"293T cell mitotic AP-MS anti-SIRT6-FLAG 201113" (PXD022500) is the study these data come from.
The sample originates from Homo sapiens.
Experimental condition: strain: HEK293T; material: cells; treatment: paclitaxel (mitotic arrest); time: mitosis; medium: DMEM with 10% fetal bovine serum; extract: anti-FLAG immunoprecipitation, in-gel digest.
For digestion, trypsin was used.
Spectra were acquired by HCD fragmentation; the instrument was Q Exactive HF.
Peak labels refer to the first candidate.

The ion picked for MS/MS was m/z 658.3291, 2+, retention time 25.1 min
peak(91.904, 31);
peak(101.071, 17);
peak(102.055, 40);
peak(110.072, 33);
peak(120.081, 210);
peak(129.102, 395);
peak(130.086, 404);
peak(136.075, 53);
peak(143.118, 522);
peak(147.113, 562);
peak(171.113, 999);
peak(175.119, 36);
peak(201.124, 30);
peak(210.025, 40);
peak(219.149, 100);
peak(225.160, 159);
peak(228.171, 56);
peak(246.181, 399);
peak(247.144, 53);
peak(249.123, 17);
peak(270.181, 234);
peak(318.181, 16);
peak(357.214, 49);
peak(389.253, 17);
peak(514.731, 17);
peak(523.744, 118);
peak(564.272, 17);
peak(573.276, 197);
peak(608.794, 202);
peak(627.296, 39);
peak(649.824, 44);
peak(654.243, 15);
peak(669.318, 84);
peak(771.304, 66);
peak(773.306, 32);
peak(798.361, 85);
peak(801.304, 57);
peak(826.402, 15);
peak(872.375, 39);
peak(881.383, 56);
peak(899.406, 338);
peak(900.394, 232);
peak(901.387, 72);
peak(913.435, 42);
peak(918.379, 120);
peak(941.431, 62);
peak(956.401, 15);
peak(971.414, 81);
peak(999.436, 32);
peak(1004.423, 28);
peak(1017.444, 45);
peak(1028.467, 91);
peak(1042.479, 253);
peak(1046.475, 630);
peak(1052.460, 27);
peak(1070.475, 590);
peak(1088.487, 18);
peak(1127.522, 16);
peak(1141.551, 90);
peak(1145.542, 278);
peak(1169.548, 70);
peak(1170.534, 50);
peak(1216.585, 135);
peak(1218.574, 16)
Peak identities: immonium E = 102.055, immonium F = 120.081, y(1)-H2O = 129.102, y(1)-NH3 = 130.086, a(2) = 143.118, y(1) = 147.113, b(2) = 171.113, internal VF-CO = 219.149, y(2)-H2O = 228.171, y(2) = 246.181, internal VF = 247.144, internal FT = 249.123, b(3) = 270.181, internal AVF = 318.181, y(3)-H2O = 357.214, y(9)-H2O++ = 514.731, y(9)++ = 523.744, y(10)-H2O++ = 564.272, y(10)++ = 573.276, y(11)++ = 608.794, b(6) = 669.318, y(7) = 798.361, y(8) = 899.406, a(9) = 913.435, b(9) = 941.431, y(9)-H2O = 1028.467, a(10) = 1042.479, y(9) = 1046.475, b(10)-H2O = 1052.460, b(10) = 1070.475, a(11) = 1141.551, y(10) = 1145.542, b(11) = 1169.548, y(11) = 1216.585
What it could be:
* VAVFTENASEVK with a sodium ion in place of a proton (+21.982 Da) (unlocalised) (0.90)
Source protein: Large ribosomal subunit protein uL1m (MRPL1, Q9BYD6)
Position in protein: 157-168
Neutral mass: 1314.644 Da